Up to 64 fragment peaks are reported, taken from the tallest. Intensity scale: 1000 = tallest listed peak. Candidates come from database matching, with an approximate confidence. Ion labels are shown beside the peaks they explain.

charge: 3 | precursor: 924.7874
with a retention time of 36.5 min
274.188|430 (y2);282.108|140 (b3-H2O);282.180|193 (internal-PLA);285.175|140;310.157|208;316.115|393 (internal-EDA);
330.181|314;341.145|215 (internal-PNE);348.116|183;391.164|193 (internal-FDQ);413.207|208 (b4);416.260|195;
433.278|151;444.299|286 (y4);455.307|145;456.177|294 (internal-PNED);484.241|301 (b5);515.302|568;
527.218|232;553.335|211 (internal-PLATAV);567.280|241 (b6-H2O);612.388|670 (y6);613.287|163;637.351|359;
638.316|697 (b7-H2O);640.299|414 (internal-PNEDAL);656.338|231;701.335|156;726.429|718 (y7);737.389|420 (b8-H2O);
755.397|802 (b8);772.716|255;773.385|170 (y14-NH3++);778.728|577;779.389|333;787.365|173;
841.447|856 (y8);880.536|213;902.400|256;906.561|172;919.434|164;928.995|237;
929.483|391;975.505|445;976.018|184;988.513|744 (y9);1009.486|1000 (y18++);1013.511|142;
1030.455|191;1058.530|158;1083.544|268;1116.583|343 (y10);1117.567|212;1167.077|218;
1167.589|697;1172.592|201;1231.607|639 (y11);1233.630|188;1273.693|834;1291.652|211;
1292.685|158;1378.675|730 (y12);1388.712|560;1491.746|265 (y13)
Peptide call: DSPLATAVPNEDALFDQFDNPAGIVR
Confidence in the match: confident, 99%
Modified residues: none
Cleavages seen: 13 of 25
Protein: Pilus assembly protein (HNV28_19835, A0A4Y6C245)
Protein's organism: Myxococcus xanthus
Observed mass: 2771.340 Da
Residues whose order the peaks leave open: D1-L4, T6-V8, P9-A13, P21-A22, G23-I24, V25-R26

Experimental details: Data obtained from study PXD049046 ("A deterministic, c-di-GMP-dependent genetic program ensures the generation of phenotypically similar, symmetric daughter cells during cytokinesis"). Taxon: Myxococcus xanthus. The sample: material: cells; treatment: biotin 100 µM and cephalexin 35 µg/ml; time: 4 h; medium: 1% CTT liquid medium; extract: streptavidin enrichment of biotinylated proteins, on-bead tryptic digest. Protease used: trypsin. How were the spectra acquired? On Orbitrap Exploris 480, using HCD.